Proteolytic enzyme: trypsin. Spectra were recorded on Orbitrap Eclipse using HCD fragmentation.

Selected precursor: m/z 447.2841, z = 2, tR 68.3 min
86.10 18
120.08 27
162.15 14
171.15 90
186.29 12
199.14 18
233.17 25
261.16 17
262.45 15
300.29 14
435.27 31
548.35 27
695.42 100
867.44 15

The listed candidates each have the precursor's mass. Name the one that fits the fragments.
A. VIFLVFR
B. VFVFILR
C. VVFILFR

Answer: C
b and y ions matched in the spectrum: 0 for A, 1 for B and 4 for C.

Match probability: 98%
Explained peaks: imm(L/I) at 86.10, imm(F) at 120.08, a2 at 171.15, b2 at 199.14, int(FI-CO) at 233.17, int(FI) at 261.16, y3 at 435.27, y4 at 548.35, y5 at 695.42